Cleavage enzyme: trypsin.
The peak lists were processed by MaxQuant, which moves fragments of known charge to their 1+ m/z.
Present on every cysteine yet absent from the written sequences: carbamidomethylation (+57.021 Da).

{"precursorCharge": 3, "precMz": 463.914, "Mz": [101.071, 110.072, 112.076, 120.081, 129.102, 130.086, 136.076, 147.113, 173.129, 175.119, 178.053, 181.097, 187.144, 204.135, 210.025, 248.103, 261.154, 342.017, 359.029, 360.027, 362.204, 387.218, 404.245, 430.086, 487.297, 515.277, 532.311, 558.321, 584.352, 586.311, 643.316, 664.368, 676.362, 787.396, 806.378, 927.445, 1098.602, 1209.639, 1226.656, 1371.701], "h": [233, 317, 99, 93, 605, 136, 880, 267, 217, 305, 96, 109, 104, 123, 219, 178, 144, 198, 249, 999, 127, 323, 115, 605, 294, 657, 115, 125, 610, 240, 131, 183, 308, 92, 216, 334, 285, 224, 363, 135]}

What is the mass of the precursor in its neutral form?
Applying (m/z − 1.00728) × 3 yields 1388.720 Da.

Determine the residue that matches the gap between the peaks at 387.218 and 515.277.
Gap 128.059: glutamine (Q), residue mass 128.059.

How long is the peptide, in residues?
The peptide has 13 residues.

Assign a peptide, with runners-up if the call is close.
RVMQAQGSGLTNK, 99%

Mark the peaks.
101.071 Imm-Q, 120.081 b2-NH3^2, 129.102 y1-H2O, 130.086 y1-NH3, 147.113 y1, 261.154 y2, 362.204 y3, 387.218 b3, 515.277 b4, 532.311 y5, 558.321 a5, 586.311 b5, 676.362 y7, 787.396 y8-NH3

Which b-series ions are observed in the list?
b3, b4 and b5.

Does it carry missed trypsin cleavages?
The number of missed sites is 1: after R1.

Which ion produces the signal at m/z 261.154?
Peak at m/z 261.154, assigned y2: the last 2 residues (NK), charge 1+.

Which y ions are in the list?
y1, y2, y3, y5 and y7.